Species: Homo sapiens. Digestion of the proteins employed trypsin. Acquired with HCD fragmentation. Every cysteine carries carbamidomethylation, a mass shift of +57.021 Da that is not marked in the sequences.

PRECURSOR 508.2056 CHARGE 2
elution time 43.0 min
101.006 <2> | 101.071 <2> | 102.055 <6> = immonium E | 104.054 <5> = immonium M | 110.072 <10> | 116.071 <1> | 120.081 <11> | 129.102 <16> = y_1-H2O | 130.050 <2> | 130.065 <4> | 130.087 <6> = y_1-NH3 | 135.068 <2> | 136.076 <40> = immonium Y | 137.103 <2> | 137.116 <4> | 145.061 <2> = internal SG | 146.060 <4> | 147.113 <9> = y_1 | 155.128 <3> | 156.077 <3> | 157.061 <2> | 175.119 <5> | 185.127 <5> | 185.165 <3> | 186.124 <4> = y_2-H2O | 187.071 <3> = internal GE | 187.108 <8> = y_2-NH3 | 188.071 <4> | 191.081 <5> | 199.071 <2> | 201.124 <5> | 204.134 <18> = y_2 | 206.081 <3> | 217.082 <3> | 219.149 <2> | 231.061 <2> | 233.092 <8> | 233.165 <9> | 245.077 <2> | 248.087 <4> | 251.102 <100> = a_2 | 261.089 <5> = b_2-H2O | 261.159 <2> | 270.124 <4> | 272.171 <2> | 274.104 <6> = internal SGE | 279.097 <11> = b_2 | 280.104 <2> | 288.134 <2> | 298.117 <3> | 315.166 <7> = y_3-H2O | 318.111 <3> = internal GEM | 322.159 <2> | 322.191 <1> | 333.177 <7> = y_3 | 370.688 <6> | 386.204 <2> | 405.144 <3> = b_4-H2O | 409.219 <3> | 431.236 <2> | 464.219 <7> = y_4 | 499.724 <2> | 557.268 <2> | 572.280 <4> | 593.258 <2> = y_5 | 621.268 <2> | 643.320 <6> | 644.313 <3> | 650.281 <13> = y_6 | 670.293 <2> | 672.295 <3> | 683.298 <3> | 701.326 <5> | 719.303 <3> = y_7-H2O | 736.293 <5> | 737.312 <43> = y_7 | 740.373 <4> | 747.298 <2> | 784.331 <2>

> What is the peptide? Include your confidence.
DYSGEMEGK
How sure: confident, 99%

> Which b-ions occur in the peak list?
b2.

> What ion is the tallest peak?
The peak at m/z 251.102 belongs to a_2, i.e. the first 2 residues (DY), charge 1+, minus CO.